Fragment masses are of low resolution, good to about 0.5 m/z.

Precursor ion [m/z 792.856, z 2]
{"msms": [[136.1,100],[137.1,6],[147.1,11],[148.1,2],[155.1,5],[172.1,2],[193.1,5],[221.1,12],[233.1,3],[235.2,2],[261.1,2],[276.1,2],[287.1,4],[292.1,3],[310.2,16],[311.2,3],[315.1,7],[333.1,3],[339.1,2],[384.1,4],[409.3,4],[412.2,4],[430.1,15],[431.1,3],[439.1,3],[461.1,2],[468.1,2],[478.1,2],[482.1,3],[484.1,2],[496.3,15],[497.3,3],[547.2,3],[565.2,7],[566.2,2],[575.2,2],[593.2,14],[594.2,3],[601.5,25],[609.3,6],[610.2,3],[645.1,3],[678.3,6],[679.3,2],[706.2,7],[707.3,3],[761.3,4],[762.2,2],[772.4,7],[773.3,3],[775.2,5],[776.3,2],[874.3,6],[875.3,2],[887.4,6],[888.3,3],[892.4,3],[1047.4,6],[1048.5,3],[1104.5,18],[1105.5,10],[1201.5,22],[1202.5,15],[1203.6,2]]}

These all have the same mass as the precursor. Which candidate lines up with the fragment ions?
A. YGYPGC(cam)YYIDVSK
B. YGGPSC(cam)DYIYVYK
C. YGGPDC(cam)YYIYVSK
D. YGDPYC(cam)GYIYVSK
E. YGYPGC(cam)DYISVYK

Option E. Totals of matched b and y ions: 9 for A, 5 for B, 7 for C, 6 for D and 13 for E.

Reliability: almost certain
Assigned peaks:
mz,ion
147.1,y1
193.1,a2
221.1,b2
292.1,y2-H2O
310.2,y2
384.1,b3
409.3,y3
496.3,y4
497.3,y4 M+1
601.5,y10 2+
609.3,y5
610.2,y5 M+1
772.4,y6
773.3,y6 M+1
887.4,y7
888.3,y7 M+1
1047.4,y8
1048.5,y8 M+1
1104.5,y9
1105.5,y9 M+1
1201.5,y10
1202.5,y10 M+1